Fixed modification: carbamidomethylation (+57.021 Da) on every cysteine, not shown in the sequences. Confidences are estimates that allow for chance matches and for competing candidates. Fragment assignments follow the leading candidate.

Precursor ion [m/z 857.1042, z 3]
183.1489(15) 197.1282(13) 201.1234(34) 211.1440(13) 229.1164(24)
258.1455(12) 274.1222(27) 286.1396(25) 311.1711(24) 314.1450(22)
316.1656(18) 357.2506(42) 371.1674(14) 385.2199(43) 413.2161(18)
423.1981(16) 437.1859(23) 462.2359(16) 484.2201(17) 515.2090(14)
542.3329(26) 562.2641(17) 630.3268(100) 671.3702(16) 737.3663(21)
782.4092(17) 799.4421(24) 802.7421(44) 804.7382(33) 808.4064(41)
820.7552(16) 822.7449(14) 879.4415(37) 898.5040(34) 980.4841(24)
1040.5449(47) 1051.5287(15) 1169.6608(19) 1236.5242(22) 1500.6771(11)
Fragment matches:
- y3 +PIK, 357.2506
- y6 +GGA, 542.3329
- y7 +E, 671.3702
- y8 +Q, 799.4421
- y9 +V, 898.5040
- y12 +GTL, 1169.6608
- b5, 314.1450
- b6 +V, 413.2161
- y8-NH3, 782.4092
- a6, 385.2199
- internal PAF, 316.1656
ID: AGGAGVPAFYTSTGYGTLVQEGGAPIK
Est. probability: 90%
Elemental formula: C116H177N29O37
Theoretical neutral mass: 2568.2860 Da
Error: +1.8 ppm
Neutral mass: 2568.291 Da
Likely also present: LCYVALDFEQEM(ox)ATAASSSSLEK, charge 3, m/z 856.06; its peaks: b2 274.1222, b3 437.1859, y7 737.3663, y8 808.4064, y9 879.4415, y11 1051.5287

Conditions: The analysed material came from Ovis aries. Sample conditions: material: primary lymphatic muscle cells (cultured); medium: DMEM high glucose with 10% fetal bovine serum; pooling: cells pooled from three sheep by leg of origin. The peptides result from digestion with trypsin. Instrument of acquisition: Q Exactive.